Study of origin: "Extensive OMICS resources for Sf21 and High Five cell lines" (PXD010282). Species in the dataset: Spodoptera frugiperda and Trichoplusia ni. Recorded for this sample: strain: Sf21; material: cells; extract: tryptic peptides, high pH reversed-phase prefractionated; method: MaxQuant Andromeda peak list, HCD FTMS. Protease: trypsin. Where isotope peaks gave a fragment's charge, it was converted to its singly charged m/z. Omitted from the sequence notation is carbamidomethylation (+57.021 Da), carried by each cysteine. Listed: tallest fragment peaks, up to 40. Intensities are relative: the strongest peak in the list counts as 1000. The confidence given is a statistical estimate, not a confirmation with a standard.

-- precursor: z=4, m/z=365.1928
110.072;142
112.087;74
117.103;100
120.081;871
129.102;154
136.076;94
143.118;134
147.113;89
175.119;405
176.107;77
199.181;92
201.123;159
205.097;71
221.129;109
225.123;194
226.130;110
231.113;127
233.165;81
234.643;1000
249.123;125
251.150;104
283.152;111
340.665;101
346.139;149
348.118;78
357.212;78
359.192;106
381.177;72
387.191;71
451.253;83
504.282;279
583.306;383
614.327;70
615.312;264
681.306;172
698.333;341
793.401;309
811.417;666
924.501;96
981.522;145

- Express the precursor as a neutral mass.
  Computed: 1456.742 Da. Method: (m/z − 1.00728) × 4.

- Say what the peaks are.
  175.119	y1 +R
234.643	y3^2 +HR
583.306	y4 +D
698.333	y5 +D
811.417	y6 +L
924.501	y7 +L
981.522	y8 +G
249.123	b2 +FT
451.253	y3-NH3
226.130	y3-NH3^2
283.152	y4-H2O^2
681.306	y5-NH3
340.665	y5-H2O^2
793.401	y6-H2O
231.113	b2-H2O
346.139	b3-H2O
221.129	a2
387.191	int(TDIG)
110.072	imm H
112.087	imm R-NH3
120.081	imm F

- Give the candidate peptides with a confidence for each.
  FTDIGLLDDHRR
Conf.: firm, 99%

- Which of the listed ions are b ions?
  b2.

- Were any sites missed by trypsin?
  1, on the C-terminal side of R11.

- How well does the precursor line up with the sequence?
  The calculated m/z is 365.1928, so the error is -0.1 ppm.